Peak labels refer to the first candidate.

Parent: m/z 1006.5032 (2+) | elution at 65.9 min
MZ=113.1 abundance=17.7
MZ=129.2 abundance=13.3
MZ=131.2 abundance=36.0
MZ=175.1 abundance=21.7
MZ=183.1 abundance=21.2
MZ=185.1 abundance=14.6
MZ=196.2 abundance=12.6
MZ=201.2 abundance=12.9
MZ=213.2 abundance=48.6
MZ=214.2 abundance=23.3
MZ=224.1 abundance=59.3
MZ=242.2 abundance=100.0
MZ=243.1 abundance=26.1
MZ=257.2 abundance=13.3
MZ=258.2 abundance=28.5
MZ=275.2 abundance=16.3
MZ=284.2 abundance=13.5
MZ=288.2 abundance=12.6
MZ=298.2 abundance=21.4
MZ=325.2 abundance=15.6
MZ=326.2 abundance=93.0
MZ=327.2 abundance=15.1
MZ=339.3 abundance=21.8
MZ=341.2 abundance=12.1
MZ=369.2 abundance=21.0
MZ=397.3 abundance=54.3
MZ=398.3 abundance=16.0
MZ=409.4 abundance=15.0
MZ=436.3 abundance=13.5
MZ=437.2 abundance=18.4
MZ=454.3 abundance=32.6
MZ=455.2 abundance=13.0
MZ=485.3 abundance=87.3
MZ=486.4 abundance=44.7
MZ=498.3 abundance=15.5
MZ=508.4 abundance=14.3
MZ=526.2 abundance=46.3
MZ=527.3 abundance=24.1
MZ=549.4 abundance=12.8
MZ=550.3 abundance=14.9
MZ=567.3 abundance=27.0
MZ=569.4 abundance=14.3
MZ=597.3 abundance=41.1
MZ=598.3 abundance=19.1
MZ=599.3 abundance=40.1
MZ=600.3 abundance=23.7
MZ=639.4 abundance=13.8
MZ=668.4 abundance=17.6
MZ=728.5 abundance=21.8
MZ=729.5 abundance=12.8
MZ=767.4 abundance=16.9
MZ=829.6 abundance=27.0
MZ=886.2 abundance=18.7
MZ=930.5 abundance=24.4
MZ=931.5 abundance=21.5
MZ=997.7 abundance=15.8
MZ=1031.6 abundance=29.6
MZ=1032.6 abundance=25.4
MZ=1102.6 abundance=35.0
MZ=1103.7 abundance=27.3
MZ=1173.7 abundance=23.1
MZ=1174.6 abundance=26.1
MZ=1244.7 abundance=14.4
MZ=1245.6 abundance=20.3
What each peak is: 275.2 = y2, 485.3 = y4, 599.3 = y5, 728.5 = y6, 829.6 = y7, 930.5 = y8, 1031.6 = y9, 1102.6 = y10, 1173.7 = y11, 1244.7 = y12, 243.1 = b2, 455.2 = b4, 639.4 = b6, 129.2 = y1-H2O, 257.2 = y2-H2O, 437.2 = b4-H2O, 550.3 = b5-H2O, 997.7 = precursor-H2O++, 729.5 = y6 13C, 1103.7 = y10 13C
Leading candidate: (carb)-AQPDLAEAAATTTENPLQK (75%) or none of these (25%)
Precursor neutral mass: 2010.992 Da

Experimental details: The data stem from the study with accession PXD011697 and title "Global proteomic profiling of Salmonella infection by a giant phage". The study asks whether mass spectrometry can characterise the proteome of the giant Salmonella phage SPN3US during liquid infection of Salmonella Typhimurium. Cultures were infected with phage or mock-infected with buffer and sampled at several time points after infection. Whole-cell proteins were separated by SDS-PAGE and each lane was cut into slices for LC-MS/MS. Sample conditions: organism: Salmonella enterica serovar Typhimurium; material: cells; medium: M9CA medium with glucose. Proteins were subjected to digestion with trypsin. Which instrument? Orbitrap Fusion Lumos. Fragment m/z values are accurate only to about 0.5.